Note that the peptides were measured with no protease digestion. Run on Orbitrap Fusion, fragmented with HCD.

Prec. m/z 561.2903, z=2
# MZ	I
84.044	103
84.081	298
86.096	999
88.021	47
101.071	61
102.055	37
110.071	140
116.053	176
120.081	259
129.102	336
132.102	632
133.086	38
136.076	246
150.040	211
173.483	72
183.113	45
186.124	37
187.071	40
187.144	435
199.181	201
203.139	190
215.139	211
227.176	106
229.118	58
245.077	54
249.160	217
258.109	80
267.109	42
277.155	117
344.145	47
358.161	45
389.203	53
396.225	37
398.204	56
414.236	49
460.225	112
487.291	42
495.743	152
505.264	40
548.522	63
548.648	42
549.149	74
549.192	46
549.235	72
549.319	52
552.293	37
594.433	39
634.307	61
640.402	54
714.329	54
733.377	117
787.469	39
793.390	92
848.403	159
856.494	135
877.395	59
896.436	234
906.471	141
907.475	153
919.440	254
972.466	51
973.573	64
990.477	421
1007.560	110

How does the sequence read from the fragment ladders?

The precursor appears at m/z 561.2903 with charge 2+; its neutral mass is 1120.566 Da.

y ions, from the C-terminus, starting at water plus a proton (19.018):
y1 132.102: +113.084 = L/I
y2 203.139: +71.037 = A
y 389.203: +186.064 = a gap that may be W, or A + D, or E + G (this step gives no order)
MH+ minus the last y ion: 732.37 = a gap that this step does not resolve

For the b series, read from the N-terminus and start from a proton (1.007):
b2 277.155: +276.148 = a gap that may be L/I + Y (this step gives no order)
b4 505.264: +228.109 = a gap that may be D + L/I, or E + V, or M + P (this step gives no order)
b5 634.307: +129.043 = E
b6 733.377: +99.070 = V
b7 848.403: +115.026 = D
b8 919.440: +71.037 = A
b9 990.477: +71.037 = A
MH+ minus water minus the last b ion: 113.09 = L/I

The steps fix {276.148}{228.109}EVDAAL, where a mass stands for residues that they leave open. Each L may be isoleucine.

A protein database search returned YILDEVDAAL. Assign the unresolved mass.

Gap 276.148 -> YI (276.147)
Gap 228.109 -> LD (228.111)
Calculated mass 1120.565 Da; observed 1120.566 Da.

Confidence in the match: 99%
Labelled peaks:
- 86.096: immonium L/I
- 132.102: y1
- 990.477: b9
- 919.440: b8
- 136.076: immonium Y
- 249.160: a2
- 199.181: int(IL-28)
- 203.139: y2
- 848.403: b7
- 277.155: b2
- 733.377: b6
- 227.176: int(IL)
- 84.044: immonium E-18
- 258.109: int(DAA)
- 634.307: b5
- 229.118: int(LD)
- 245.077: int(DE)
- 714.329: y7-18
- 389.203: y4
- 972.466: b9-18
- 344.145: int(DEV)
- 358.161: int(LDE)
- 505.264: b4
- 187.071: int(DA)
- 102.055: immonium E